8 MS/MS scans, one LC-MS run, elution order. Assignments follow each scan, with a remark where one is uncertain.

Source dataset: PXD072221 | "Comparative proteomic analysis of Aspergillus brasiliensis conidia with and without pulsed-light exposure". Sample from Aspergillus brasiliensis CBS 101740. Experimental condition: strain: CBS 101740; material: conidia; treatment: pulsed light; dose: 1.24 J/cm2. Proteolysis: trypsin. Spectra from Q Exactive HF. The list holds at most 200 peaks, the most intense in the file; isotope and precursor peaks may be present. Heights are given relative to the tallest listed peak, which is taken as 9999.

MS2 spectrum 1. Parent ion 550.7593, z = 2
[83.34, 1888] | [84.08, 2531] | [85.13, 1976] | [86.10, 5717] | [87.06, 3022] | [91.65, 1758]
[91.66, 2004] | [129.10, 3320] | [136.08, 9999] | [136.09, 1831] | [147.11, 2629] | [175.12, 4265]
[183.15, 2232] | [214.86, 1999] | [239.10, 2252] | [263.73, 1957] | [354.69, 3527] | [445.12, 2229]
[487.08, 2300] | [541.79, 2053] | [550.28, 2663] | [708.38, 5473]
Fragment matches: none
Proposed peptide: no reliable match

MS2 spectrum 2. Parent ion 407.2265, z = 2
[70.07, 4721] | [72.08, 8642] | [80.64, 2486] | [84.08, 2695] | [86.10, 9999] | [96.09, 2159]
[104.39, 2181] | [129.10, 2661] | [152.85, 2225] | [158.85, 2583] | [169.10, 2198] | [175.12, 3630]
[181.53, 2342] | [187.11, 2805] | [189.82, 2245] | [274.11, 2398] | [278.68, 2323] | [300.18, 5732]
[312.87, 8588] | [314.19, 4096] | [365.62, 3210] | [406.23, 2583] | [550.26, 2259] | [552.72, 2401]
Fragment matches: none
Proposed peptide: unknown

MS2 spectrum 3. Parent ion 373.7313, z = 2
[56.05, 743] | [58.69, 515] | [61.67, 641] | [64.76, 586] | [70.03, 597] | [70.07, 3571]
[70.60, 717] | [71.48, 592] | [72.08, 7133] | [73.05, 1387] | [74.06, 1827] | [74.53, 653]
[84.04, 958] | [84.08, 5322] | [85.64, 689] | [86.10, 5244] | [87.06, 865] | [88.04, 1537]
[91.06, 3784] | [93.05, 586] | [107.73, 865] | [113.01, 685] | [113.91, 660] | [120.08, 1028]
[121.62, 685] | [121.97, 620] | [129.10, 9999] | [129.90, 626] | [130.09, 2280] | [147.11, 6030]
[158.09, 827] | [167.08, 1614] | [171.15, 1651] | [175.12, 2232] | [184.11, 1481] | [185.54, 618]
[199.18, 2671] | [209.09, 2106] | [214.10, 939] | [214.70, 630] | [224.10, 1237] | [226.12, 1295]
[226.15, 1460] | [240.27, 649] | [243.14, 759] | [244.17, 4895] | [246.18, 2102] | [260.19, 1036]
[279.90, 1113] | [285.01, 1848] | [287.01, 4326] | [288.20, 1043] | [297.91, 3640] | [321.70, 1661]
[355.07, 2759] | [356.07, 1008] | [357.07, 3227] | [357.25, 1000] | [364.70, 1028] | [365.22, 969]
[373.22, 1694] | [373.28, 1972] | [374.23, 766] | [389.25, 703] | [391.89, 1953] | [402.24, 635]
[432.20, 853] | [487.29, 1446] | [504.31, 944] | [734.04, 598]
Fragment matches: none
Proposed peptide: not identified

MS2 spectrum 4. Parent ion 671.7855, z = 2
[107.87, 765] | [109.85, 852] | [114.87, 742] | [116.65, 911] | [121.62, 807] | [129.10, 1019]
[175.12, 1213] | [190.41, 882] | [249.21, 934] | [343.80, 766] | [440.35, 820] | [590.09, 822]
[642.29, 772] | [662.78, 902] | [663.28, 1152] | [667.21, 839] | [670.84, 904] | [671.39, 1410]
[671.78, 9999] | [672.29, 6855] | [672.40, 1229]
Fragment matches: none
Proposed peptide: unidentified

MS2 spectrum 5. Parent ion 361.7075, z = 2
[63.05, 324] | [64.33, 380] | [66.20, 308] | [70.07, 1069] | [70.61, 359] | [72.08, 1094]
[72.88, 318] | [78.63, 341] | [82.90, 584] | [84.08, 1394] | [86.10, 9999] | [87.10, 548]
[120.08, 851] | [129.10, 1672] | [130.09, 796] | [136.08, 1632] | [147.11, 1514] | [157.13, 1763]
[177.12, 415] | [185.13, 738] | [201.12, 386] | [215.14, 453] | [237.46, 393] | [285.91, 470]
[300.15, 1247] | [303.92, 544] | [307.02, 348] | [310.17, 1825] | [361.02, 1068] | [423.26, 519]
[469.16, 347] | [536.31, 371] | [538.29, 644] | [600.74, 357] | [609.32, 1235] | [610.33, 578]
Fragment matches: none
Proposed peptide: unknown

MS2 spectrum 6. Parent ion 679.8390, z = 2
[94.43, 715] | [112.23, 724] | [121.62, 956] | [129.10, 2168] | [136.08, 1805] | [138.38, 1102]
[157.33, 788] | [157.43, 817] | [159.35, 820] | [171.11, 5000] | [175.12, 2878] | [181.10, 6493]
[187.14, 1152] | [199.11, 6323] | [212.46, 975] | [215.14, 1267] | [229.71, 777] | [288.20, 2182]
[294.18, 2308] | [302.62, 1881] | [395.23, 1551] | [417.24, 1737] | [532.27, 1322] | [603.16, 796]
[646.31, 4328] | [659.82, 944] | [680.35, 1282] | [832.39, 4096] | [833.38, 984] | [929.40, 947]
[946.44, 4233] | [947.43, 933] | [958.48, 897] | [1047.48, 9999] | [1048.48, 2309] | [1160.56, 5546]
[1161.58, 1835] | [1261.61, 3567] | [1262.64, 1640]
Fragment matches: none
Proposed peptide: no confident match

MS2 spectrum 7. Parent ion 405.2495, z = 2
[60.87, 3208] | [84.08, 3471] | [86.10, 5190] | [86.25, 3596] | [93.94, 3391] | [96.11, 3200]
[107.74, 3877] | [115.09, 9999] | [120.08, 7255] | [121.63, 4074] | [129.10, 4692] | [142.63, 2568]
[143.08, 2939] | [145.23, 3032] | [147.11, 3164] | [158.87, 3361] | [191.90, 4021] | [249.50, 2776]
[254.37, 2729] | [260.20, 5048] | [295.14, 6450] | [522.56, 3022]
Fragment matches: none
Proposed peptide: no peptide assigned

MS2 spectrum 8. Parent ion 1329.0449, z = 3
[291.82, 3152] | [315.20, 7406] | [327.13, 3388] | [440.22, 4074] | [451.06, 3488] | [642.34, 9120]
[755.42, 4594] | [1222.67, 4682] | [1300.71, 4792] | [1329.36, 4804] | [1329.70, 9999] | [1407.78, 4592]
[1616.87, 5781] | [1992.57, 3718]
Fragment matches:
- y3 +PAK, 315.20
- y6 +PTE, 642.34
- y7 +L, 755.42
- y14, 1616.87
- b4, 440.22
- int(PDN), 327.13
Proposed peptide: IPDNLSFQDAATLGVGISTVGQALYQSLKLELPTEPAK
Est. probability: 60%
Also possible: something unlisted (prob. 40%)